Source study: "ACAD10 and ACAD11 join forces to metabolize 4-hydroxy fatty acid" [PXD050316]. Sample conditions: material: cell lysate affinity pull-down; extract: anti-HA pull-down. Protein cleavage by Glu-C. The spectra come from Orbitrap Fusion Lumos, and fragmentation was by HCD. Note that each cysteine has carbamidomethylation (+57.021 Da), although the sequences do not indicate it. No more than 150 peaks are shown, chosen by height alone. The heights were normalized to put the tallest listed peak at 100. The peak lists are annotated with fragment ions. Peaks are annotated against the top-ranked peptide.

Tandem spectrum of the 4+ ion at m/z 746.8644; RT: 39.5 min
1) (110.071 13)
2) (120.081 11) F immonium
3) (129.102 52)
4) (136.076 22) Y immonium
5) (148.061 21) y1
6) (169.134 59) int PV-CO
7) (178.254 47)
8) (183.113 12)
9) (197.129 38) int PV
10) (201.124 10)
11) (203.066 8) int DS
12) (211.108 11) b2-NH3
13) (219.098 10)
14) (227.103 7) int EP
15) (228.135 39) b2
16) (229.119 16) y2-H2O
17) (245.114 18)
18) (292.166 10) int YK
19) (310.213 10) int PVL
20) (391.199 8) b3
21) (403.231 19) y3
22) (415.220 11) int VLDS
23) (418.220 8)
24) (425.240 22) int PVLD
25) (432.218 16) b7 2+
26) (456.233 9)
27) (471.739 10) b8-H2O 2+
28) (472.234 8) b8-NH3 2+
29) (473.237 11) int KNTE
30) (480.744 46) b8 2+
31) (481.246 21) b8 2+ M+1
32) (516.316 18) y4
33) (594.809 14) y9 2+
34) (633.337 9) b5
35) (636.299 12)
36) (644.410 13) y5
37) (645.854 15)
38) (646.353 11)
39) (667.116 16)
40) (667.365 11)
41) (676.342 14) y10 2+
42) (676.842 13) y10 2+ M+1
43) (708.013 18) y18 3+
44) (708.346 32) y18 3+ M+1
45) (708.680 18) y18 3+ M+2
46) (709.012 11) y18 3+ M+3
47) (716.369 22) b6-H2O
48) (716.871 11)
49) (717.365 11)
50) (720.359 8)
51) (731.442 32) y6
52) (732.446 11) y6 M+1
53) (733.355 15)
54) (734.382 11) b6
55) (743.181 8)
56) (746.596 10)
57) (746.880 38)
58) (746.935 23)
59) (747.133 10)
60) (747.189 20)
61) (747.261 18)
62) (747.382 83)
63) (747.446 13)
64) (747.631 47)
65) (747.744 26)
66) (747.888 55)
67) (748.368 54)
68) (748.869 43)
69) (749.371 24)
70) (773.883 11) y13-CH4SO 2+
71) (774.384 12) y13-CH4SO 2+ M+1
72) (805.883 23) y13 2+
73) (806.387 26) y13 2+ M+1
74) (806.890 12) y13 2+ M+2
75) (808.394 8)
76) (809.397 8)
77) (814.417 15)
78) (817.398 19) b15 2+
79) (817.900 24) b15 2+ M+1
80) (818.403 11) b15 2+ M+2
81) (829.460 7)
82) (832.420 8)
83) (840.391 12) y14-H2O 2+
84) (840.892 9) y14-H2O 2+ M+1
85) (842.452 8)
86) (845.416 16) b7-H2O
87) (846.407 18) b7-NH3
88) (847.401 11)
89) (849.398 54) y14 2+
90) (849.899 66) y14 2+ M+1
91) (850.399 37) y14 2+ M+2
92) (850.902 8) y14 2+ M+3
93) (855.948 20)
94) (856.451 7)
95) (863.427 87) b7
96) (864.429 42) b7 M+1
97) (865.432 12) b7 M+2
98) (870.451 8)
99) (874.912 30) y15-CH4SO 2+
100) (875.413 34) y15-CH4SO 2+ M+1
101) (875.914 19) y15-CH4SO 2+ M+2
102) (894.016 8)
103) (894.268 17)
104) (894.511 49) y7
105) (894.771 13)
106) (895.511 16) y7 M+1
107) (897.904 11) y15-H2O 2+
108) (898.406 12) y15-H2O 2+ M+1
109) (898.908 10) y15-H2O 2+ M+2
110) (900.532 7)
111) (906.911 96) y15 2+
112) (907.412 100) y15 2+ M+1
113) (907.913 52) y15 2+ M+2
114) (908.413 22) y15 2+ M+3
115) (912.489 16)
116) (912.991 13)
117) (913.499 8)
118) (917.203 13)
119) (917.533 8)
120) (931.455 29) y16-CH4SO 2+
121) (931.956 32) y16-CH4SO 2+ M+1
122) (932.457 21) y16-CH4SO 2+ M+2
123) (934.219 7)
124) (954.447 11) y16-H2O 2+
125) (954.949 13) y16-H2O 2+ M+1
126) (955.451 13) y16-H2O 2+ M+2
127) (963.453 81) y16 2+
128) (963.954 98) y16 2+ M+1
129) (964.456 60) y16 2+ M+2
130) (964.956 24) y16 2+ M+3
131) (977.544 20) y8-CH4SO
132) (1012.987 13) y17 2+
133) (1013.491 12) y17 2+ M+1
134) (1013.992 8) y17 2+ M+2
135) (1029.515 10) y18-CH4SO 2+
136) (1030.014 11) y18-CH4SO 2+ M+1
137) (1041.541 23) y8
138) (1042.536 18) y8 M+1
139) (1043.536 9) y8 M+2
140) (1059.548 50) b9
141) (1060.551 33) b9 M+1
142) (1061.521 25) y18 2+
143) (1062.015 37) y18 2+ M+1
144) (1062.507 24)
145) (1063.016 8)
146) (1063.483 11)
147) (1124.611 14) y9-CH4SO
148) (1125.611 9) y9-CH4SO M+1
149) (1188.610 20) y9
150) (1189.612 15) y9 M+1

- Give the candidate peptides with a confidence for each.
  1. LNYKNTEPVLDSDGSYFM(ox)YSKLRVE 99%

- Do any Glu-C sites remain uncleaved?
  Missed cleavages: none.

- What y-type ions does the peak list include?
  y1, y3, y4, y5, y6, y7, y8, y9, y10, y13, y14, y15, y16, y17 and y18.